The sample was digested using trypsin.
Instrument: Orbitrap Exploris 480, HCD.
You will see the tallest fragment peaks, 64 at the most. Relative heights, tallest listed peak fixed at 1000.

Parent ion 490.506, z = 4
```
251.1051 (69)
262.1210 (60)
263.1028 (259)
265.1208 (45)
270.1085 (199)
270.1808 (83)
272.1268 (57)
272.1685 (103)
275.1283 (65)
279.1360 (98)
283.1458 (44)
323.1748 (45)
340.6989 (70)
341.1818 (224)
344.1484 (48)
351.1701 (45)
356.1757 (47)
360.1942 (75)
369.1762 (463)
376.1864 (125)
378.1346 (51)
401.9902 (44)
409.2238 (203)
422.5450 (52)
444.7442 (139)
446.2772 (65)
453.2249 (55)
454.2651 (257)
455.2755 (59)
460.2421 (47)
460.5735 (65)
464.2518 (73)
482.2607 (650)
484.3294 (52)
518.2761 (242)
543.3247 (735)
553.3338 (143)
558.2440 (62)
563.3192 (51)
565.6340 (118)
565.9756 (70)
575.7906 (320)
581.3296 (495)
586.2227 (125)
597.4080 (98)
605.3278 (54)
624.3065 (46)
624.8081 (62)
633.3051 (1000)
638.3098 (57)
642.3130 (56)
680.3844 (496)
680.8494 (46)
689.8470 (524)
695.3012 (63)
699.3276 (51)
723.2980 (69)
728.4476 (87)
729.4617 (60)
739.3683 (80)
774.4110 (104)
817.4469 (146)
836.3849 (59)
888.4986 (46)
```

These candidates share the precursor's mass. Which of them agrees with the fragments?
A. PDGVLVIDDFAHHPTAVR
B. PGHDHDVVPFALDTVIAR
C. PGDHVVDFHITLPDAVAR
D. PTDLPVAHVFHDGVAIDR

Candidate A, PDGVLVIDDFAHHPTAVR. Per candidate, the matched b and y ions number 17 for A, 0 for B, 1 for C and 1 for D.

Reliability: 99%
Fragment assignments:
- 446.2772: y4+
- 543.3247: y5+
- 272.1685: y5++
- 680.3844: y6+
- 340.6989: y6++
- 817.4469: y7+
- 409.2238: y7++
- 444.7442: y8++
- 518.2761: y9++
- 575.7906: y10++
- 633.3051: y11++
- 422.5450: y11+++
- 689.8470: y12++
- 270.1085: b3+
- 369.1762: b4+
- 482.2607: b5+
- 581.3296: b6+
- 624.3065: y11-H2O++
- 680.8494: y12-H2O++
- 351.1701: b4-H2O+
- 464.2518: b5-H2O+
- 563.3192: b6-H2O+
- 341.1818: a4+
- 454.2651: a5+
- 553.3338: a6+
- 263.1028: internal DF
- 270.1808: internal GVL
- 272.1268: internal DGV
- 344.1484: internal IDD
- 624.8081: y11-H2O++ isotope